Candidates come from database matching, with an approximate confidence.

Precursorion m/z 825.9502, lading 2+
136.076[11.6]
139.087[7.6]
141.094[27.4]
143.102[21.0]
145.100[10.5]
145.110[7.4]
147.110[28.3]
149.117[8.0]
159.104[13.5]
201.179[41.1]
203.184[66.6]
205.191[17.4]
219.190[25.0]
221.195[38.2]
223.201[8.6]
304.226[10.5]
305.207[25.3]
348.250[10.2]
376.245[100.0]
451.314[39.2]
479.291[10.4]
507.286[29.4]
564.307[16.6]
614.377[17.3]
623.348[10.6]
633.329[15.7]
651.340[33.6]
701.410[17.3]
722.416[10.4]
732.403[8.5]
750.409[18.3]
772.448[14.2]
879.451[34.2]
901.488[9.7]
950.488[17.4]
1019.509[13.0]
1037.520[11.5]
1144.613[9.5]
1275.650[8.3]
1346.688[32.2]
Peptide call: [iTRAQ8plex]-AMGSVEASYK[iTRAQ8plex] (99%)
PTMs: an iTRAQ 8-plex tag on the N-terminus and an iTRAQ 8-plex tag on K10; Formula: C58[13C]14H119N17[15N]2O22S; Share of listed intensity explained: 55%; Bond coverage: 9 of 9; Organism: Sus scrofa; Neutral mass: 1649.886 Da; Residues the ladder does not order: none
Ions assigned:
| m/z | ion |
|---|---|
| 136.076 | Y immonium |
| 348.250 | a1 |
| 376.245 | b1 |
| 451.314 | y1 |
| 479.291 | a2 |
| 507.286 | b2 |
| 564.307 | b3 |
| 614.377 | y2 |
| 623.348 | a4 |
| 633.329 | b4-18 |
| 651.340 | b4 |
| 701.410 | y3 |
| 722.416 | a5 |
| 732.403 | b5-18 |
| 750.409 | b5 |
| 772.448 | y4 |
| 879.451 | b6 |
| 901.488 | y5 |
| 950.488 | b7 |
| 1019.509 | b8-18 |
| 1037.520 | b8 |
| 1144.613 | y8 |
| 1275.650 | y9 |

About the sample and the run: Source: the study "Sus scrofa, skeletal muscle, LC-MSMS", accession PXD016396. The sample under study is from Sus scrofa domesticus. Sample conditions: run type: fraction series; strain: Duroc x Landrace x Large White crossbred; material: longissimus dorsi skeletal muscle; multiplexed diets: control (1.31% lysine), lysine deficiency (0.83% lysine), lysine rescue, pooled reference; fraction: 12. The peptides result from digestion with trypsin. Spectra from Orbitrap Fusion, fragmentation method HCD.